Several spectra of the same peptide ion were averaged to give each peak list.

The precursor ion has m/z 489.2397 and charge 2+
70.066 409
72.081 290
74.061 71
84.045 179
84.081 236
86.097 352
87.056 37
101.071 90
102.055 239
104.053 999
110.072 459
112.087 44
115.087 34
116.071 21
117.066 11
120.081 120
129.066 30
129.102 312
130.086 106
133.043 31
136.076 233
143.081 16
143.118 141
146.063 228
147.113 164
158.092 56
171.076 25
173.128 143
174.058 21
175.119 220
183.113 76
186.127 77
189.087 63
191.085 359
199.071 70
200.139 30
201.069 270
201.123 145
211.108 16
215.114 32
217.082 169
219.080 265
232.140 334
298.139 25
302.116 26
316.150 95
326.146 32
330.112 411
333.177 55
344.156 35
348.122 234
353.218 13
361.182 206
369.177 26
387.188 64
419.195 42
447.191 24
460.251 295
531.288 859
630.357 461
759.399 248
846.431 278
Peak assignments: {"V immonium": 72.081, "E-H2O immonium": 84.045, "E immonium": 102.055, "M immonium": 104.053, "R-NH3 immonium": 112.087, "y1-NH3": 158.092, "y1": 175.119, "int(SE-CO)": 189.087, "a2": 191.085, "int(SE-H2O)": 199.071, "b2-H2O": 201.069, "y2-NH3": 215.114, "int(SE)": 217.082, "b2": 219.080, "y2": 232.140, "int(SEV-H2O)": 298.139, "int(SEV)": 316.150, "b3-H2O": 330.112, "y3-NH3": 344.156, "b3": 348.122, "y3": 361.182, "int(SEVA)": 387.188, "a4": 419.195, "b4": 447.191, "y4": 460.251, "y5": 531.288, "y6": 630.357, "y7": 759.399, "y8": 846.431}
Peptide candidates:
1. MSEVAVEGR (confidence 99%)
Molecular formula: C39H68N12O15S | Calculated monoisotopic mass: 976.4648 Da | Source protein: Alpha-ketoglutarate permease (kgtP, P0AEX3) | Organism: Escherichia coli | Residues whose order the peaks leave open: none

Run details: Sample origin: Escherichia coli. The peptide ions were fragmented by HCD.